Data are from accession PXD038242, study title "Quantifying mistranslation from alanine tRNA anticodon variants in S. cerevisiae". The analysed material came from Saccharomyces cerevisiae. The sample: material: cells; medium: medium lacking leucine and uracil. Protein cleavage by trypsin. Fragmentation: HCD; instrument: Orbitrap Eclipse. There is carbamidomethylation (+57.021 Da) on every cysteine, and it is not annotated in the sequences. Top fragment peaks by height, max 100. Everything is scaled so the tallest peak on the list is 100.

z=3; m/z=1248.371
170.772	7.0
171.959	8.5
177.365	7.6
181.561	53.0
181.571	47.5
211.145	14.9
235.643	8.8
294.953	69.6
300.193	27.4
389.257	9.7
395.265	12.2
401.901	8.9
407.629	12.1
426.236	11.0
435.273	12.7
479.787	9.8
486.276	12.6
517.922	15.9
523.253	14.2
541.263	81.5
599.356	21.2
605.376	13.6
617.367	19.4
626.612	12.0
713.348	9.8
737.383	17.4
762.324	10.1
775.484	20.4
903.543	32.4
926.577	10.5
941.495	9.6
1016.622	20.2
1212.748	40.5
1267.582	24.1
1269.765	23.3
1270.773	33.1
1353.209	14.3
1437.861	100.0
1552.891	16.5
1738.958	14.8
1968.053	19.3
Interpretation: SVILFGVPLIPGTK(+42.01)DPVGTAADDPAGPVIQGIK(+42.01)FIR
Est. probability: 0.40
Competing matches: other (confidence 0.60)
Fragment annotation:
435.273 → y3
605.376 → y4
775.484 → y6
903.543 → y7
1016.622 → y8
1212.748 → y10
1269.765 → y11
1437.861 → y13
1552.891 → y14
1738.958 → y16
1968.053 → y19
300.193 → b3
617.367 → b6
926.577 → b9
395.265 → b4-H2O
599.356 → b6-H2O
211.145 → int PL
426.236 → int PGTK(+42.01)
541.263 → int PGTK(+42.01)D
1270.773 → y11 isotope